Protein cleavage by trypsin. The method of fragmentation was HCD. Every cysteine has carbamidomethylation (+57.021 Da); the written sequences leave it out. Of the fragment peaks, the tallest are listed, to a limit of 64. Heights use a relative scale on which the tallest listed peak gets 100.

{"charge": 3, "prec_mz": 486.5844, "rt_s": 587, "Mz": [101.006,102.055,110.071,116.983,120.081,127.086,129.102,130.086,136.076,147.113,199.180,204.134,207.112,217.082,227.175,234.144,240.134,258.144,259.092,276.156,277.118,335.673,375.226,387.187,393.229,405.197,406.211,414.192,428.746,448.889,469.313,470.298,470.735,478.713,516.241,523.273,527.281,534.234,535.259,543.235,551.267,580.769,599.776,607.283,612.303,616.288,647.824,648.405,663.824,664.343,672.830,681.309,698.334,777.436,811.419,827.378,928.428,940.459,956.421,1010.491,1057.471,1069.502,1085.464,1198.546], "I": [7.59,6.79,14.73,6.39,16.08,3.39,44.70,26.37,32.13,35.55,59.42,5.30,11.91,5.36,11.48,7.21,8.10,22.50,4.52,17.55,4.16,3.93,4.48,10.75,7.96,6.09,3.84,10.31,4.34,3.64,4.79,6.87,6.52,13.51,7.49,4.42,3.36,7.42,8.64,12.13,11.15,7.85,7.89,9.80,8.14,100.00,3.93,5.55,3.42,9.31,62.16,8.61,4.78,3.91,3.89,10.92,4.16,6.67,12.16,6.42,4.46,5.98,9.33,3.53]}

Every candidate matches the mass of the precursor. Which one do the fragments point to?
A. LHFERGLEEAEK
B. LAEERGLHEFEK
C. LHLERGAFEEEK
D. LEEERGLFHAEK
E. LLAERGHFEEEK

Answer: E
Matched b and y ions: 3 for A, 3 for B, 8 for C, 3 for D and 11 for E.

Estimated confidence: confident
Peak labels: 147.113 [y1], 276.156 [y2], 405.197 [y3], 534.234 [y4], 681.309 [y5], 580.769 [y9++], 616.288 [y10++], 672.830 [y11++], 448.889 [y11+++], 227.175 [b2], 777.436 [b7], 527.281 [b9++], 129.102 [y1-H2O], 130.086 [y1-NH3], 258.144 [y2-H2O], 387.187 [y3-H2O], 607.283 [y10-H2O++], 663.824 [y11-H2O++], 199.180 [a2], 259.092 [EE internal], 277.118 [FE internal], 102.055 [Imm-E], 110.071 [Imm-H], 120.081 [Imm-F]